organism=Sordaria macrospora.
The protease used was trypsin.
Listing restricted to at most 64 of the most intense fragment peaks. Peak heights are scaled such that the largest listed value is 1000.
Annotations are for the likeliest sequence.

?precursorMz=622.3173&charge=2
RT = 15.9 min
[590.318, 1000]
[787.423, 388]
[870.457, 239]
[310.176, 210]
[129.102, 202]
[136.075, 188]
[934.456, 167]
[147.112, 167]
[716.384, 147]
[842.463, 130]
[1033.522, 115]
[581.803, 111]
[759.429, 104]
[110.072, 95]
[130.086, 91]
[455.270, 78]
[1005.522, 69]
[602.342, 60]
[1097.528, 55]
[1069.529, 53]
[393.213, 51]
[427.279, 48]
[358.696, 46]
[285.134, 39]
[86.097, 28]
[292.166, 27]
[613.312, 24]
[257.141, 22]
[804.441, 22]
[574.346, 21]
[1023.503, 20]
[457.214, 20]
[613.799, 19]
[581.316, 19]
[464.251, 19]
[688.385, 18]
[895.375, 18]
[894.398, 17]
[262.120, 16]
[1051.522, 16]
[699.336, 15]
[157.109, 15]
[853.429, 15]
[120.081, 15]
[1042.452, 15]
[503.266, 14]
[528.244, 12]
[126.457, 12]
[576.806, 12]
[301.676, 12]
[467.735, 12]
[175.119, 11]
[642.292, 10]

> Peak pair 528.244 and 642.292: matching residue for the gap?
They sit 114.048 apart, and that matches asparagine (N) (residue mass 114.043).

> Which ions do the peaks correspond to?
- imm. L/I, 86.097
- imm. F, 120.081
- y1-H2O, 129.102
- y1-NH3, 130.086
- imm. Y, 136.075
- y1, 147.112
- internal FN, 262.120
- y2-H2O, 292.166
- b5^2, 301.676
- y2, 310.176
- b6^2, 358.696
- y3-CH4SO, 393.213
- a4, 427.279
- b4, 455.270
- y3, 457.214
- y4-CH4SO, 464.251
- b8^2, 467.735
- y4, 528.244
- a5, 574.346
- parent-CH4SO^2, 590.318
- b5, 602.342
- parent-H2O^2, 613.312
- parent-NH3^2, 613.799
- y5, 642.292
- a6, 688.385
- b6, 716.384
- a7, 759.429
- b7, 787.423
- b8-CH4SO, 870.457
- b8, 934.456
- b9-CH4SO, 1033.522
- a9, 1069.529
- b9, 1097.528

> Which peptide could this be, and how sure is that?
RGQIFNAM[+15.9949]YK
P(correct): 99%

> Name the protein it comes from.
xanthine dehydrogenase (SMACR_04084, A0A8S8ZLZ7), residues 354 to 363.

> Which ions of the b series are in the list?
b4, b5, b6, b7, b8 and b9.

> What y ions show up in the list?
y1, y2, y3, y4 and y5.